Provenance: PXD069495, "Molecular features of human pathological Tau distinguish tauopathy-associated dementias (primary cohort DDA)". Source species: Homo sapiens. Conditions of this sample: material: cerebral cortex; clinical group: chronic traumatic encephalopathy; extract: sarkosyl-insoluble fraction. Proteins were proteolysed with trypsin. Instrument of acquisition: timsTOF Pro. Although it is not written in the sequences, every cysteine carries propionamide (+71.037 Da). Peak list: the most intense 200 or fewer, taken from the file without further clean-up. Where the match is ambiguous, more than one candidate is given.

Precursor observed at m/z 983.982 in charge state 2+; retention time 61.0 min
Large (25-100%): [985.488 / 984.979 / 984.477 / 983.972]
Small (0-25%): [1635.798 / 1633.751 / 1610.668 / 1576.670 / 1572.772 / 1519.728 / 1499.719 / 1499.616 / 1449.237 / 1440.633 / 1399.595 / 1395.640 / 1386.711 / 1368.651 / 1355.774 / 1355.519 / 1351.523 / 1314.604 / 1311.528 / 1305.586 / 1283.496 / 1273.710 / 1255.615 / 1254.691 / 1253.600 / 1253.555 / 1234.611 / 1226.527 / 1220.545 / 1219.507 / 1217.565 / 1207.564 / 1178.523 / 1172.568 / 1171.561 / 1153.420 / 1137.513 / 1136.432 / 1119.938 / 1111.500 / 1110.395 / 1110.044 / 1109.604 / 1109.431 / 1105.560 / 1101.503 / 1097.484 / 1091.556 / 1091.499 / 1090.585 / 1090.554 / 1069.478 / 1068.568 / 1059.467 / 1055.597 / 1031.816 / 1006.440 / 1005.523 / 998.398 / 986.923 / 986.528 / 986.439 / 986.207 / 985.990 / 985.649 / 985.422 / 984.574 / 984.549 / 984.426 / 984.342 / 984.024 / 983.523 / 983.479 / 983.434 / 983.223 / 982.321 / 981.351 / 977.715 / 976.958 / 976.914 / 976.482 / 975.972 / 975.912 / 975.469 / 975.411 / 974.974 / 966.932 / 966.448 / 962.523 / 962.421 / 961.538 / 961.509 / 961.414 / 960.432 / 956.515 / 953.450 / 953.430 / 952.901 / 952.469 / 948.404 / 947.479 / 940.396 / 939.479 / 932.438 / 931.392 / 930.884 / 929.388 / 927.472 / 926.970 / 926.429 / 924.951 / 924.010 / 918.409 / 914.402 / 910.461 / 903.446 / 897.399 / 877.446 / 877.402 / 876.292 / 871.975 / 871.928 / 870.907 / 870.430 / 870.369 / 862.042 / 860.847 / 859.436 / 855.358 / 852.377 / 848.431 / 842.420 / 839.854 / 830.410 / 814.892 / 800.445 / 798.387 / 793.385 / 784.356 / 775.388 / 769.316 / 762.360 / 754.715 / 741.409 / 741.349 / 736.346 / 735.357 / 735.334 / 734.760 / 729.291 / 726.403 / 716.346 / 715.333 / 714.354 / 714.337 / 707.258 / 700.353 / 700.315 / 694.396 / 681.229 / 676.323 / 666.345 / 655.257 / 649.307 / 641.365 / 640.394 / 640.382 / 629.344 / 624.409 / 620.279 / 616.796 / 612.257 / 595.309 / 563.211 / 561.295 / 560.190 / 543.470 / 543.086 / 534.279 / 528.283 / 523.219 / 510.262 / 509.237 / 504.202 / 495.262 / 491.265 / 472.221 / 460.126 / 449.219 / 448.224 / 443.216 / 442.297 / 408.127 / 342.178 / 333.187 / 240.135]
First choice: NLNEKDYELLCLDGTR, probability 99%
Formula: C83H135N23O30S; Monoisotopic mass: 1965.9466 Da; Matched intensity: 27%; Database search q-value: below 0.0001; Protein's organism: Homo sapiens; Order not shown by the fragments: E4-K5, G14-R16
Marked peaks:
  983.97 parent(2+)
  975.97 parent-17(2+)+i
  735.33 y6
  333.19 y3
  975.47 parent-17(2+)
  877.40 b7
  976.48 parent-17(2+)+2i
  870.43 y14(2+)
  848.43 y7
  1253.60 y10
  961.51 y8
  714.34 b6
  448.22 y4
  561.30 y5
  1101.50 b9-18
  926.97 y15(2+)
  974.97 parent-18(2+)
  927.47 y15(2+)+i
  1091.56 y9+i
  1519.73 b12
  1368.65 y11
  342.18 b3
  1090.55 y9
  830.41 y7-18
  1006.44 b8
  676.32 y11-17(2+)